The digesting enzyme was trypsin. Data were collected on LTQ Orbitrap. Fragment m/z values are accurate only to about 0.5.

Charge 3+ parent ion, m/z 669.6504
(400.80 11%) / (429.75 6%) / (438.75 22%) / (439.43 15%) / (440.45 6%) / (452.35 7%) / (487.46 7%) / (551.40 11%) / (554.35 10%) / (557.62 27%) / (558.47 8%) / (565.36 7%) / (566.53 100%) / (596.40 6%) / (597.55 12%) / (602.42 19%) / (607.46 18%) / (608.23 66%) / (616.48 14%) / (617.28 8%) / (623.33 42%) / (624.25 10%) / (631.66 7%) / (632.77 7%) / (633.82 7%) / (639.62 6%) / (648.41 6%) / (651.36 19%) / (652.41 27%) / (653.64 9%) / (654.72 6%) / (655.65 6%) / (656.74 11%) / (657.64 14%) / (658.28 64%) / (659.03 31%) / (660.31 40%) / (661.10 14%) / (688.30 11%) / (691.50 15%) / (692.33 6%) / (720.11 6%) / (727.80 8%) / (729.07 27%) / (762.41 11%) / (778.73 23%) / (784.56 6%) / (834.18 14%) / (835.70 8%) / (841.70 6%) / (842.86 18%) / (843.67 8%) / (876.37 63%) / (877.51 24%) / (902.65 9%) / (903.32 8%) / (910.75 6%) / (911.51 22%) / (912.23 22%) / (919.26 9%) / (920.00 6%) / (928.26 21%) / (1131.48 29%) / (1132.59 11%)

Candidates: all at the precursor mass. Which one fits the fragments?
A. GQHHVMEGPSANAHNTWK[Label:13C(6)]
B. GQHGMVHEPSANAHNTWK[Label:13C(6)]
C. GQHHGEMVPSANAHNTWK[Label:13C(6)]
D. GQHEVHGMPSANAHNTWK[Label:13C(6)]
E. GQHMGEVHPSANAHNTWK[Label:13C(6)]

Candidate D, GQHEVHGMPSANAHNTWK[Label:13C(6)]. Compare the matched b and y ions: 16 for A, 16 for B, 16 for C, 23 for D and 16 for E.

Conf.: high, 99%
Peak assignments:
- 566.53: y(10)++ or b(11)++
- 608.23: y(16)+++
- 876.37: y(7) or b(8)
- 623.33: b(12)++
- 660.31: y(12)++
- 659.03: b(13)++
- 1131.48: b(11) or y(10)
- 729.07: y(13)++
- 778.73: y(14)++
- 911.51: y(16)++
- 438.75: b(8)++ or y(7)++
- 928.26: b(17)++
- 842.86: y(15)++
- 691.50: y(5)
- 688.30: b(6)
- 762.41: y(6)
- 554.35: y(4)
- 727.80: b(14)++
- 487.46: b(9)++
- 452.35: b(4)
- 631.66: y(11)++
- 784.56: b(15)++
- 692.33: y(5) isotope